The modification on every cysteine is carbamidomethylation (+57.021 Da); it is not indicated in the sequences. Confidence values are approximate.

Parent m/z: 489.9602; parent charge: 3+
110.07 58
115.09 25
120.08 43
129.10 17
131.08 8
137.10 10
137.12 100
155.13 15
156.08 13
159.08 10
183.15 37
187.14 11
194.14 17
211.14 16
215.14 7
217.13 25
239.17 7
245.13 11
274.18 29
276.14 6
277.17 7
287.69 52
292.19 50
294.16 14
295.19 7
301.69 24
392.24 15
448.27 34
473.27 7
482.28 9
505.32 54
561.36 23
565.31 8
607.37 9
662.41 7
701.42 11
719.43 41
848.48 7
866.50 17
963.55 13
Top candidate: TGK[Label:13C(6)15N(2)]PLPFGTLGVHK[Label:13C(6)15N(2)] [99%]
Modifications: a heavy SILAC label on K3 and a heavy SILAC label on K14; Molecular formula: C56[13C]12H110N14[15N]4O17; Precursor error: +0.5 ppm; Intensity explained: 82%; Bond coverage: 10 of 13; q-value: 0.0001; From protein: DNA ligase 3 (LIG3, P49916); Location: 568-581; Protein's organism: Homo sapiens; Order not shown by the fragments: T1-G2, G8-T9, G11-V12
Peak identities: imm. H at 110.07 | imm. F at 120.08 | a2 at 131.08 | y1-H2O at 137.12 | y1 at 155.13 | b2 at 159.08 | internal PL-CO at 183.15 | internal TL-CO at 187.14 | internal GK[Label:13C(6)15N(2)] at 194.14 | internal PL at 211.14 | internal TL at 215.14 | internal PF-CO at 217.13 | internal PF at 245.13 | y2-H2O at 274.18 | b3-H2O at 277.17 | y2 at 292.19 | internal GVH at 294.16 | b3 at 295.19 | b6++ at 301.69 | b4 at 392.24 | y4 at 448.27 | y9-H2O++ at 473.27 | y9++ at 482.28 | b5 at 505.32 | y5 at 561.36 | y7-H2O at 701.42 | y7 at 719.43 | y8-H2O at 848.48 | y8 at 866.50 | y9 at 963.55

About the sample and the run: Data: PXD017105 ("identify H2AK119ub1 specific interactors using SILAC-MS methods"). Organism: Homo sapiens. Conditions of this sample: strain: HEK293T; material: nuclear extract pull-down; extract: mononucleosome pull-down, in-gel digest; bait: H2AK119ub1 mononucleosome and unmodified H2A mononucleosome mixed. Digestion protease: trypsin. The instrument was Q Exactive, and the fragmentation method was HCD.